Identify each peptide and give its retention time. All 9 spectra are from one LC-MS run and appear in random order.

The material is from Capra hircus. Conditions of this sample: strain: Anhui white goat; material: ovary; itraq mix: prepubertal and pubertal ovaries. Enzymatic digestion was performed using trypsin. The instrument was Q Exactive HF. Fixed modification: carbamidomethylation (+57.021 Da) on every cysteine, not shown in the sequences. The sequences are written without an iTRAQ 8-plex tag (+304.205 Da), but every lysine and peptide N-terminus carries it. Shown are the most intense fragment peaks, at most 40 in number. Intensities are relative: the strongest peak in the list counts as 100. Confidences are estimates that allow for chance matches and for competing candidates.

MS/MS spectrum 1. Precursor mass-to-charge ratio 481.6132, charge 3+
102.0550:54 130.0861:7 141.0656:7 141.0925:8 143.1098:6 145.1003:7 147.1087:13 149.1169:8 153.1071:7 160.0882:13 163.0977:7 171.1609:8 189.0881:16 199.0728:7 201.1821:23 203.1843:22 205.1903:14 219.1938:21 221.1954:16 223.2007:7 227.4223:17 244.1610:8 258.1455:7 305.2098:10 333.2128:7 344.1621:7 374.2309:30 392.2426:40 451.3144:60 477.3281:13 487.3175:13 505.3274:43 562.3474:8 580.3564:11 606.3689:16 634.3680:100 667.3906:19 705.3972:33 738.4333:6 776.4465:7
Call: SLEAASEK
Estimated probability: 99%
Fragment matches:
102.0550	imm E
305.2098	whole tag
392.2426	b1+
451.3144	y1+
477.3281	a2+
487.3175	b2-H2O+
505.3274	b2+
562.3474	y2-H2O+
580.3564	y2+
606.3689	a3+
634.3680	b3+
667.3906	y3+
705.3972	b4+
738.4333	y4+
776.4465	b5+
RT: 27.3 min

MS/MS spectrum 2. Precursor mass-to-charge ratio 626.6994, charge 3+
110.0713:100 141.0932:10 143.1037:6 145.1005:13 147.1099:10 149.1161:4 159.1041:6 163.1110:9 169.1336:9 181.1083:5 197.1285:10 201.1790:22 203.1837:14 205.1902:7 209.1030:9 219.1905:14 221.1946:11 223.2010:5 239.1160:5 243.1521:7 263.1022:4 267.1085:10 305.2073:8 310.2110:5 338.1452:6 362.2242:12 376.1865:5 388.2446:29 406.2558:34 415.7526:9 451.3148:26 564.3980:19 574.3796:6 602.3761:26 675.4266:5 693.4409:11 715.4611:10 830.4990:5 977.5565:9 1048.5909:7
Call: TPVLFDAHEIK
Estimated probability: 99%
Fragment matches:
110.0713	imm H
169.1336	int. PV-CO
181.1083	int. AH-CO
197.1285	int. PV
209.1030	int. AH
263.1022	int. FD
267.1085	int. HE
310.2110	int. PVL
338.1452	int. AHE
376.1865	int. LFD
406.2558	b1+
415.7526	y4++
451.3148	y1+
564.3980	y2+
574.3796	a3+
602.3761	b3+
675.4266	y3-H2O+
693.4409	y3+
715.4611	b4+
830.4990	y4+
977.5565	b6+
1048.5909	b7+
RT: 41.5 min

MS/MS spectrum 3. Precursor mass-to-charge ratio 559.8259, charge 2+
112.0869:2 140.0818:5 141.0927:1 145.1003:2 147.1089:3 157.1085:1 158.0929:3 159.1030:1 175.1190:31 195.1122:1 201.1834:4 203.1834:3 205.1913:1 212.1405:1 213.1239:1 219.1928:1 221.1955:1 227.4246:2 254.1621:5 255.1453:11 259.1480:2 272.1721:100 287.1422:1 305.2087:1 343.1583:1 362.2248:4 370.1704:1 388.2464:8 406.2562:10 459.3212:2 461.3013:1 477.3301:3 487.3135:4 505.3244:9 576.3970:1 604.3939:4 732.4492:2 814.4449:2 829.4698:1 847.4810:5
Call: TVVQDPR
Estimated probability: 99%
Fragment matches:
112.0869	imm R-NH3
157.1085	y1-H2O+
158.0929	y1-NH3+
175.1190	y1+
254.1621	y2-H2O+
255.1453	y2-NH3+
272.1721	y2+
305.2087	whole tag
343.1583	int. VQD
370.1704	y3-NH3+
406.2562	b1+
477.3301	a2+
487.3135	b2-H2O+
505.3244	b2+
576.3970	a3+
604.3939	b3+
732.4492	b4+
829.4698	b5-H2O+
847.4810	b5+
RT: 23.3 min

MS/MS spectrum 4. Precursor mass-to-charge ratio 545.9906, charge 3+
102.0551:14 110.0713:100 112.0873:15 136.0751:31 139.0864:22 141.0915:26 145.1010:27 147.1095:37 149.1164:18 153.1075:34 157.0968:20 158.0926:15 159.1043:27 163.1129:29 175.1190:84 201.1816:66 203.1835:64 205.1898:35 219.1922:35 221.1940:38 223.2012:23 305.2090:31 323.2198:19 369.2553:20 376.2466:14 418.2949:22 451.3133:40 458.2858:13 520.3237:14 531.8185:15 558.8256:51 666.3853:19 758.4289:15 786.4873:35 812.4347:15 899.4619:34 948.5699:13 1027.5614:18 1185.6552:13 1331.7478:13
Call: KSYEVVFR
Estimated probability: 95%
Fragment matches:
102.0551	imm E
112.0873	imm R-NH3
136.0751	imm Y
158.0926	y1-NH3+
175.1190	y1+
369.2553	b1++
520.3237	y4+
558.8256	b4++
812.4347	y6+
899.4619	y7+
RT: 34.8 min

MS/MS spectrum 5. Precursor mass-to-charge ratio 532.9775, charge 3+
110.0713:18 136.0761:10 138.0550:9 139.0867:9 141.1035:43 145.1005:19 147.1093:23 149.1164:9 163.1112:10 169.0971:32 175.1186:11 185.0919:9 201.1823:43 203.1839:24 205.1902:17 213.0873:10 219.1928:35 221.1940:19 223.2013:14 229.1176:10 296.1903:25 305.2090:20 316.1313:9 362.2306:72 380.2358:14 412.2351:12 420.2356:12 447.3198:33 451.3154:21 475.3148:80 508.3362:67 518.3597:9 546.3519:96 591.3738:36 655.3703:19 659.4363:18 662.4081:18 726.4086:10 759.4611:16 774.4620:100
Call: GIALDPAM[+15.9949]GK
Estimated probability: 99%
Fragment matches:
169.0971	int. PA
185.0919	int. DP-CO
213.0873	int. DP
229.1176	int. LD
305.2090	whole tag
316.1313	int. PAM[+15.9949]
362.2306	b1+
380.2358	y5-CH4SO++
412.2351	y5++
447.3198	a2+
451.3154	y1+
475.3148	b2+
508.3362	y2+
518.3597	a3+
546.3519	b3+
591.3738	y3-CH4SO+
655.3703	y3+
659.4363	b4+
662.4081	y4-CH4SO+
726.4086	y4+
759.4611	y5-CH4SO+
774.4620	b5+
RT: 35.2 min

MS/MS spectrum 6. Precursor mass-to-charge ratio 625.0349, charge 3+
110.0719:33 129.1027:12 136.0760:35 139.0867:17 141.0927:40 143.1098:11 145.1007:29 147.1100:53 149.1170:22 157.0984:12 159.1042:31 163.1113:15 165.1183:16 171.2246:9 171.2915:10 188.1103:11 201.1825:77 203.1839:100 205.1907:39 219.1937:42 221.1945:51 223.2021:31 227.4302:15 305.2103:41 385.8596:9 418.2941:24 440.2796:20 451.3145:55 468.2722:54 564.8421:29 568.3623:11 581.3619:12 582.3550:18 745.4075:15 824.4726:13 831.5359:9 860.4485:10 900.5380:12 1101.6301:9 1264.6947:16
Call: YIKDYMK
Estimated probability: 99%
Fragment matches:
136.0760	imm Y
305.2103	whole tag
440.2796	a1+
451.3145	y1+
468.2722	b1+
564.8421	b4++
581.3619	b2+
582.3550	y2+
745.4075	y3+
824.4726	int. IKDY
860.4485	y4+
RT: 35.6 min

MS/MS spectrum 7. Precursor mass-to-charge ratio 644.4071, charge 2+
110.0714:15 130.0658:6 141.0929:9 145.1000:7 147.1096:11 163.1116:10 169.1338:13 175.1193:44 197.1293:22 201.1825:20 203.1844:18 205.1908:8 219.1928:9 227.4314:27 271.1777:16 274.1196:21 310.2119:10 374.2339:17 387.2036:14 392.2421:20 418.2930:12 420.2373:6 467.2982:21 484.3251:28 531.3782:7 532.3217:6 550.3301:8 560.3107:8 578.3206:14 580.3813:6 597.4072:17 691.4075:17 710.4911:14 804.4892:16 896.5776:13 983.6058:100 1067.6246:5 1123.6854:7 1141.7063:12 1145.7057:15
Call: SWLLPVIR
Estimated probability: 99%
Fragment matches:
175.1193	y1+
271.1777	y2-NH3+
310.2119	int. LPV
392.2421	b1+
467.2982	y4-NH3+
484.3251	y4+
550.3301	a2+
560.3107	b2-H2O+
578.3206	b2+
580.3813	y5-NH3+
597.4072	y5+
691.4075	b3+
710.4911	y6+
804.4892	b4+
896.5776	y7+
RT: 54.5 min

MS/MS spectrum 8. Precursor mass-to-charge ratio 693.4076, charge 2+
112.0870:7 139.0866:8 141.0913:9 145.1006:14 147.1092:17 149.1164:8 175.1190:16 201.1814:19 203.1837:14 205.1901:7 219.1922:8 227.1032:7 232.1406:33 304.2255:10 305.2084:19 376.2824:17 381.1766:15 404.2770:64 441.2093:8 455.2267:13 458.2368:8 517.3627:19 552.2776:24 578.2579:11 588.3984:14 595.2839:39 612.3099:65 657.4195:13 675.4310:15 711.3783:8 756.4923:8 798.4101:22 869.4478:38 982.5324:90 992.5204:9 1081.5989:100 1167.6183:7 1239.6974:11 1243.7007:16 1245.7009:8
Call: VLASVPGPEGR
Estimated probability: 99%
Fragment matches:
112.0870	imm R-NH3
175.1190	y1+
227.1032	int. PE
232.1406	y2+
376.2824	a1+
381.1766	int. PGPE
404.2770	b1+
441.2093	y4-NH3+
458.2368	y4+
517.3627	b2+
588.3984	b3+
595.2839	y6-NH3+
612.3099	y6+
657.4195	b4-H2O+
675.4310	b4+
711.3783	y7+
756.4923	b5-H2O+
798.4101	y8+
869.4478	y9+
982.5324	y10+
RT: 39.0 min

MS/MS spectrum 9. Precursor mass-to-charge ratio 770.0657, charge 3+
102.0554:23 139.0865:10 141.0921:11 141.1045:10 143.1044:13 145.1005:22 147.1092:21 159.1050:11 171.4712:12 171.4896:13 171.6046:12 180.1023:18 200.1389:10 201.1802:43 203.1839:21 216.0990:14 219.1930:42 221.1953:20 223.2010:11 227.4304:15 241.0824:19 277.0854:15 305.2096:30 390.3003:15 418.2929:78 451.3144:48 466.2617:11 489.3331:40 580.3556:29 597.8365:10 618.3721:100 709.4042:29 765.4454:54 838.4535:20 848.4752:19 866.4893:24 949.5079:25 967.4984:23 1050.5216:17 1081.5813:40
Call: IAEFTTNLM[+15.9949]EEEEK
Estimated probability: 99%
Fragment matches:
102.0554	imm E
216.0990	int. TN
277.0854	int. M[+15.9949]E
305.2096	whole tag
390.3003	a1+
418.2929	b1+
451.3144	y1+
489.3331	b2+
580.3556	y2+
618.3721	b3+
709.4042	y3+
765.4454	b4+
838.4535	y4+
848.4752	b5-H2O+
866.4893	b5+
967.4984	y5+
1050.5216	y6-CH4SO+
1081.5813	b7+
RT: 49.5 min